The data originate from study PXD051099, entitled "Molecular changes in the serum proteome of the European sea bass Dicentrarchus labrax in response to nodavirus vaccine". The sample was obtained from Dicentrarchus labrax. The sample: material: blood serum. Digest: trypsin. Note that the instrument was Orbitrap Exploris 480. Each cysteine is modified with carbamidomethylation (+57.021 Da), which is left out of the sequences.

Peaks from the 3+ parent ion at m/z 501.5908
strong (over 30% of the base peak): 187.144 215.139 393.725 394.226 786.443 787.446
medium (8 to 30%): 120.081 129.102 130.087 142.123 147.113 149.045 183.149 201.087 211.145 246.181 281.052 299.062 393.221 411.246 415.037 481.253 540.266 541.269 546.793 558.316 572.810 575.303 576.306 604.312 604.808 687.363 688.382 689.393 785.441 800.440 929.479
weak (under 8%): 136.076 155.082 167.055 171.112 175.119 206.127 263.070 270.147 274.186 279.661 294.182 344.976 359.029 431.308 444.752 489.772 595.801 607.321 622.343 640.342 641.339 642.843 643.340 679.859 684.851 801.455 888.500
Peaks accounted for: 147.113 = y(1) | 431.308 = y(3) | 489.772 = y(8)^2 | 546.793 = y(9)^2 | 604.312 = y(10)^2 | 129.102 = y(1)-H2O | 130.087 = y(1)-NH3 | 687.363 = y(12)-H2O^2 | 155.082 = a(2) | 120.081 = F immonium | 604.808 = y(10)^2+i
Match: (pyro)-QAIDNADFVDKRK (0.90)
Modified residues: cyclisation to pyroglutamate on the N-terminus; Chemical formula: C65H103N19O22; Precursor mass error: -1.3 ppm; Backbone bonds with an ion: 5 of 12; Protein match: Sushi domain-containing protein (A0A8C4NNZ1); Organism: Dicentrarchus labrax; Measured neutral mass: 1501.751 Da
Probable co-eluting peptide: M(ox)DVSKEIEFHVR (3+, m/z 502.58): 175.119 = y(1) | 263.070 = b(2) | 274.186 = y(2) | 411.246 = y(3) | 558.316 = y(4) | 800.440 = y(6) | 929.479 = y(7)